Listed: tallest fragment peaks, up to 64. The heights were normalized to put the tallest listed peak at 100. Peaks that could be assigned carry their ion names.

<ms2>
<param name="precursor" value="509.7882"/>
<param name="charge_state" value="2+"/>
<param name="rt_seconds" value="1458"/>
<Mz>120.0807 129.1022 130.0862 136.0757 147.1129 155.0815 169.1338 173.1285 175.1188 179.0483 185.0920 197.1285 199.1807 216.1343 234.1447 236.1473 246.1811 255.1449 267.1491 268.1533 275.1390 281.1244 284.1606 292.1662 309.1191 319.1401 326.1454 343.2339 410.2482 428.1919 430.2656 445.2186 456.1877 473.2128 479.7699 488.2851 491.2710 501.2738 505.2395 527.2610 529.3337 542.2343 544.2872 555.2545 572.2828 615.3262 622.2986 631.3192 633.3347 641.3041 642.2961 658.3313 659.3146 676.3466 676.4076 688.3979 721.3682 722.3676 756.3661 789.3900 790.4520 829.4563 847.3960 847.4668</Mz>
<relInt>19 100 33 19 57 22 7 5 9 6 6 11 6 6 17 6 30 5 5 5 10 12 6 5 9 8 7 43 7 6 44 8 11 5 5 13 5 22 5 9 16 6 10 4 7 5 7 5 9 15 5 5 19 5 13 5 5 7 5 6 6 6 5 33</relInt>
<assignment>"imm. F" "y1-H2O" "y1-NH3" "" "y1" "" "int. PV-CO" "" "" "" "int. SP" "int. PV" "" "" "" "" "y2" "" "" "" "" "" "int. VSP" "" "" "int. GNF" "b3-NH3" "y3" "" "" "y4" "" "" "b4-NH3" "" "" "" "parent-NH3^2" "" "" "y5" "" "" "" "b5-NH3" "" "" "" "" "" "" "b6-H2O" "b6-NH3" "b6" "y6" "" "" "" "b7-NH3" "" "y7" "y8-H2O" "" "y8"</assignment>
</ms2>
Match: [Carbamyl]-KGNFVSPVK
Reliability: 99%
Modified residues: carbamylation on the N-terminus
Protein match: Pro-cathepsin H (CTSH, P09668)
Position in protein: 125-133
Protein's organism: Homo sapiens
Precursor neutral mass: 1017.562 Da
Residues whose order the peaks leave open: none

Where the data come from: Organism(s): Homo sapiens. Conditions of this sample: clinical group: histologically normal; time: adult; material: monocytes; extract: basic reversed-phase peptide fractionation; method: basic reversed-phase fractionation, LTQ Orbitrap Elite; fraction: 16. enzyme=trypsin. Fragmentation mode: HCD.